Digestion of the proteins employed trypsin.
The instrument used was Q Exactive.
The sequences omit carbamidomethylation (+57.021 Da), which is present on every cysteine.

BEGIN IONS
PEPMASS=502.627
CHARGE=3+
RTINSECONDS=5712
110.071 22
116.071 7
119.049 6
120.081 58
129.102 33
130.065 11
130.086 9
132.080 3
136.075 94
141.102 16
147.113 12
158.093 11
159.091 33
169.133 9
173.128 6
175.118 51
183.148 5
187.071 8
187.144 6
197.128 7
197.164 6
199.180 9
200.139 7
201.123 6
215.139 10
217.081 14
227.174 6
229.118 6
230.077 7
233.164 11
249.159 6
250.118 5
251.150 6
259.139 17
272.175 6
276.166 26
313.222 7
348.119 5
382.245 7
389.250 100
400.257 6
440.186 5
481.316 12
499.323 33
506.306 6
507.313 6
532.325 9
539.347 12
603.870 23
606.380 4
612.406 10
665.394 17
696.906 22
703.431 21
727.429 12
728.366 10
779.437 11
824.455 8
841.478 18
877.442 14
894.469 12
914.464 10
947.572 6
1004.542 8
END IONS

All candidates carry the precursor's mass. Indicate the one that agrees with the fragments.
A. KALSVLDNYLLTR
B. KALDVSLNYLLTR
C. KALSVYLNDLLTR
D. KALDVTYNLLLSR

KALSVLDNYLLTR (A).

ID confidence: 99%
Peak annotations: {"y1": 175.118, "y2": 276.166, "y3": 389.250, "y5": 665.394, "y6": 779.437, "y7": 894.469, "b2": 200.139, "b3": 313.222, "b4": 400.257, "b5": 499.323, "b6": 612.406, "b7": 727.429, "b8": 841.478, "b9": 1004.542, "y1-NH3": 158.093, "y2-NH3": 259.139, "y7-NH3": 877.442, "b4-H2O": 382.245, "b5-H2O": 481.316, "b8-NH3": 824.455, "int. LS-CO": 173.128, "int. LT-CO": 187.144, "int. LT-H2O": 197.128, "int. LL-CO": 199.180, "int. LS": 201.123, "int. LT": 215.139, "int. LL": 227.174, "int. LD": 229.118, "int. DN": 230.077, "Y immonium": 136.075}